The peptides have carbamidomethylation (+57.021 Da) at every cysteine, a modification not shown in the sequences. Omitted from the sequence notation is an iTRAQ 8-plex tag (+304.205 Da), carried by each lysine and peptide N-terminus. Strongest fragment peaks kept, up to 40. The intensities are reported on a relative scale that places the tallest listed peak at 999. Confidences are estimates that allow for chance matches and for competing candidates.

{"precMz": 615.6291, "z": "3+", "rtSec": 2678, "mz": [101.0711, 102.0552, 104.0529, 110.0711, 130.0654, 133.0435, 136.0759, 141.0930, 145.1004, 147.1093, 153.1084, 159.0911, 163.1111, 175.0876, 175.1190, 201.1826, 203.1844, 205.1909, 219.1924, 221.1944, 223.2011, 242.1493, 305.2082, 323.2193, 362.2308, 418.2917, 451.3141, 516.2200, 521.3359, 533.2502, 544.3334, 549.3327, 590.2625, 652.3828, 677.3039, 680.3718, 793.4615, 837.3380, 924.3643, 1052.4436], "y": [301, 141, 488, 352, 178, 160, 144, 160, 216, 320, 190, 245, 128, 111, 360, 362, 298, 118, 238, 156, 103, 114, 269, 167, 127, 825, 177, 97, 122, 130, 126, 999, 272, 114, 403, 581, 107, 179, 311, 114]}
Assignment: LMMLQSCSGPTCR
Probability correct: 0.99
Modified residues: only the fixed ones; Elemental formula: C67[13C]7H129N22[15N]O23S4; Precursor error: -3.5 ppm; Bonds covered: 10 of 12; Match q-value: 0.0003; From protein: N-acetylglucosamine-6-sulfatase (GNS, P50426); Taxon: Capra hircus; Neutral mass: 1843.865 Da; Order not fixed by the main ion series: P10-C12
Peak assignments:
m/z 175.1190: y1
m/z 533.2502: y4
m/z 590.2625: y5
m/z 677.3039: y6
m/z 837.3380: y7
m/z 924.3643: y8
m/z 1052.4436: y9
m/z 418.2917: b1
m/z 549.3327: b2
m/z 680.3718: b3
m/z 793.4615: b4
m/z 516.2200: y4-NH3
m/z 521.3359: a2
m/z 652.3828: a3
m/z 242.1493: int(LQ)
m/z 101.0711: immonium Q
m/z 104.0529: immonium M
m/z 133.0435: immonium C(cam)

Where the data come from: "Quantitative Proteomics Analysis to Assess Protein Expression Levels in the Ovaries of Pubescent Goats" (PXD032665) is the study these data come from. The sample was obtained from Capra hircus. Sample conditions: strain: Anhui white goat; material: ovary; itraq mix: prepubertal and pubertal ovaries. The protease here was trypsin. For these measurements the instrument was Q Exactive HF.